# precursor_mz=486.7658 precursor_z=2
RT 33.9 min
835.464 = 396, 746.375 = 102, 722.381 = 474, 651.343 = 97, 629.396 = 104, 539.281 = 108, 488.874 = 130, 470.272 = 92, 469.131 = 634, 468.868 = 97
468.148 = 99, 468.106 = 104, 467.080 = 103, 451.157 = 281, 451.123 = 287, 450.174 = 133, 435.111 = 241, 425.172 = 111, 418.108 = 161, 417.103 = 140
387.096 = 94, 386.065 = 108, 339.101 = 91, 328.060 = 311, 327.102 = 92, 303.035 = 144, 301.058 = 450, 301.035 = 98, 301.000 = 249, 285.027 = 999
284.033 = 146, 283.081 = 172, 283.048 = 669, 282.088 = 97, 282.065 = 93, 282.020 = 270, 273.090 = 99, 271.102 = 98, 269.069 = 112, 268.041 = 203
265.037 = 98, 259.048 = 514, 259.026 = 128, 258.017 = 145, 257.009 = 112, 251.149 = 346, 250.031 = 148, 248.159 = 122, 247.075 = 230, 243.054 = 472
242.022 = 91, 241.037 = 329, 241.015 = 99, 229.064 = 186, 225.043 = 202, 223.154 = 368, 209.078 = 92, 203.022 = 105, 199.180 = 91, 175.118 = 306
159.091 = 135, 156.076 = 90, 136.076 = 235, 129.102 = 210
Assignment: HLAAELYR (98%)
PTMs: none; Theoretical neutral mass: 971.5189 Da; Error: -1.9 ppm; Explained intensity: 17%; Cleavages seen: 4 of 7; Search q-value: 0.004; Source protein: Exportin-1 (XPO1, O14980); Position in protein: 375-382; Organism: Homo sapiens; Observed mass: 971.517 Da; Order taken from the database: A4-Y7
Assignments:
y_1: 175.118
y_5: 651.343
y_6: 722.381
y_7: 835.464
b_2: 251.149
a_2: 223.154
imm(Y): 136.076

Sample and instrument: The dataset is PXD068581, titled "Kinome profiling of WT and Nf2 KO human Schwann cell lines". Sampled organism(s): Homo sapiens. Kinome profiling of an immortalized human Schwann cell line (02.3 2lambda) comparing a control line with three NF2 knockout clones generated by CRISPR-Cas9, to find kinases altered by NF2 loss in schwannoma models. Kinases were enriched by multiplexed inhibitor beads and measured by LC-MS/MS. Conditions of this sample: strain: hTERT ipn02.3 2lambda Schwann cell line; material: cultured Schwann cells; genotype: NF2 knockout; clone: NF2 knockout clone 3; medium: DMEM with 10% fetal bovine serum; extract: multiplexed kinase inhibitor bead (MIB) enrichment. Digestion enzyme: trypsin. Mass spectrometer: Q Exactive HF. Fragmentation method: HCD.